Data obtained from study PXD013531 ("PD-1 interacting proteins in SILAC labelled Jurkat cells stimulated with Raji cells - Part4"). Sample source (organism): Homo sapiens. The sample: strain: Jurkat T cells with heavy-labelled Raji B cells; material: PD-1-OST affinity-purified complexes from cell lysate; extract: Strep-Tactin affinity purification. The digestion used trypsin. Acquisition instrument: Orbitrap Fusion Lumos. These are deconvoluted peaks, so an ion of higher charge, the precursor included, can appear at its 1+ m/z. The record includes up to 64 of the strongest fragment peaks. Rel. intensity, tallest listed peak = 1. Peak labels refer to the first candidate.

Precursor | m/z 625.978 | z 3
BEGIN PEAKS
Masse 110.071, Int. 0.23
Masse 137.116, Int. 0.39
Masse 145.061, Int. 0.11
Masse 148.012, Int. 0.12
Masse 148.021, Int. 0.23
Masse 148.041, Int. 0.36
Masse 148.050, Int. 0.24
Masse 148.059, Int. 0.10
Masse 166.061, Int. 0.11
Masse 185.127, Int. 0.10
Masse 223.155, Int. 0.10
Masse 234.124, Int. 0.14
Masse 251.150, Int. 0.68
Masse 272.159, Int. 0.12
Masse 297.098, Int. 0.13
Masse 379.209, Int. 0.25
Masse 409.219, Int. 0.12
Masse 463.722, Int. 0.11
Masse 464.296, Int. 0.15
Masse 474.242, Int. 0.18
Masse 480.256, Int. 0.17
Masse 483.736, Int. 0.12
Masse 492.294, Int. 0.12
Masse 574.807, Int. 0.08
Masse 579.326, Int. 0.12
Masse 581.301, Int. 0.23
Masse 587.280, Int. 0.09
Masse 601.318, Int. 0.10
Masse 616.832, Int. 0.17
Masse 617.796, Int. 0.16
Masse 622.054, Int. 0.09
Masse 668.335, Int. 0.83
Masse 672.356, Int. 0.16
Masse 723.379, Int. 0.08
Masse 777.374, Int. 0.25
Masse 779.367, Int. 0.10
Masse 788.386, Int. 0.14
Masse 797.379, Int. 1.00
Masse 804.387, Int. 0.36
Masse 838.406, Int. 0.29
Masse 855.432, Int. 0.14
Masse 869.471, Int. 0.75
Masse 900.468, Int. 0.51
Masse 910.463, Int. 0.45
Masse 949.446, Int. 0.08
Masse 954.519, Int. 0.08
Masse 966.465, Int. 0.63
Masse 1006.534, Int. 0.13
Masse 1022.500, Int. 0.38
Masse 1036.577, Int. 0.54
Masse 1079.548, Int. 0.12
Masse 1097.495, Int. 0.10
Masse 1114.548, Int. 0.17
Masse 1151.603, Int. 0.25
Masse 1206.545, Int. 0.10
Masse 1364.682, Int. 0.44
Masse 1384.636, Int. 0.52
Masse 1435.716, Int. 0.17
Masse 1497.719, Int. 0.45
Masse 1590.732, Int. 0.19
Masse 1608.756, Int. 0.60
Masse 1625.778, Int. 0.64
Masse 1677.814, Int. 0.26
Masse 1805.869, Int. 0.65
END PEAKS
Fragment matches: 185.127: y1 +R(+10), 272.159: y2 +S, 409.219: y3 +H, 480.256: y4 +A, 581.301: y5 +T, 668.335: y6 +S, 797.379: y7 +E, 910.463: y8 +L, 1384.636: y13, 1497.719: y14 +L, 1625.778: y15 +Q, 251.150: b2 +LH, 379.209: b3 +Q, 492.294: b4 +L, 579.326: b5 +S, 723.379: b7 +GS, 838.406: b8 +D, 966.465: b9 +Q, 483.736: b9 2+, 1079.548: b10 +L, 779.367: y7-H2O, 1608.756: y15-NH3, 804.387: y15-H2O 2+, 949.446: b9-NH3, 223.155: a2, 464.296: a4, 145.061: int(SG), 110.071: immonium H
Proposed peptide: LHQLSGSDQLESTAHSR(+10)
P(correct): 99%
PTMs: a heavy SILAC label on R17 | Formula: C70[13C]6H124N22[15N]4O29 | Calculated mass: 1874.9110 Da | Intensity explained: 52% | Cleavages seen: 14 of 16 | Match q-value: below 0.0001 | Source protein: C-Jun-amino-terminal kinase-interacting protein 4 (SPAG9, O60271) | Residues: 179-195 | Protein's organism: Homo sapiens | Neutral mass: 1874.912 Da | Stretches of unproven order: L1-H2, G6-S7